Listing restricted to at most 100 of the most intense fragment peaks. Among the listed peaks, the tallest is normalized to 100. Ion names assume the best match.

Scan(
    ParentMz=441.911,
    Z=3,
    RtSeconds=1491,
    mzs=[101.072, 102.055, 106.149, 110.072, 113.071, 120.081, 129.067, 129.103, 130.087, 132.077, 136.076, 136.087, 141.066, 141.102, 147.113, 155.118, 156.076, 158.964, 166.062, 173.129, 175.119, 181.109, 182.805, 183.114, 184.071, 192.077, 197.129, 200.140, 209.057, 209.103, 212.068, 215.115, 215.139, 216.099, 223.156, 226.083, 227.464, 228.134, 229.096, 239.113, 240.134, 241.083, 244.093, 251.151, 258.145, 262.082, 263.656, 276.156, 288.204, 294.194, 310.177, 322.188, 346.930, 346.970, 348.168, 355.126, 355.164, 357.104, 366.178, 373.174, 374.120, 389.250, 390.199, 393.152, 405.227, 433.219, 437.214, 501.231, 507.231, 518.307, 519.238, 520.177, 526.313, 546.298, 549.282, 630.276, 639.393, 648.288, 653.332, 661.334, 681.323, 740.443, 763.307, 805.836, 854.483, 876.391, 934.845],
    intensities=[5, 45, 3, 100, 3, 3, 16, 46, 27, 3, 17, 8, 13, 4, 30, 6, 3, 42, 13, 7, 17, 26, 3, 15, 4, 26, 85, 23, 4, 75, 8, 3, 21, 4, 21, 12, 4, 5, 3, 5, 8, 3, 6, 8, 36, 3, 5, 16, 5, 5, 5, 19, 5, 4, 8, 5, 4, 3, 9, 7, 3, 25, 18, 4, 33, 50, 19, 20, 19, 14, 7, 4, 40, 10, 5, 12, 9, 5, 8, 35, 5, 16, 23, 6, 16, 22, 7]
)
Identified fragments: 175.119 y1, 288.204 y2, 389.250 y3, 526.313 y4, 263.656 y4^2+, 639.393 y5, 740.443 y6, 854.483 y7, 228.134 b2, 200.140 a2, 101.072 imm(Q), 110.072 imm(H)
Likeliest peptide: INNQNTLHTIR
Confidence: very strong
Modifications: none | Formula: C55H94N20O18 | Explained intensity: 20% | Backbone bonds with an ion: 8 of 10 | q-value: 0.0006 | Neutral mass: 1322.711 Da | Order not shown by the fragments: I1-N2, N3-Q4

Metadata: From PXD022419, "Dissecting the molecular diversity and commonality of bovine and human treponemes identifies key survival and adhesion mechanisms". The sample: material: cell pellet. Proteins were digested with trypsin. Spectra were acquired on Q Exactive.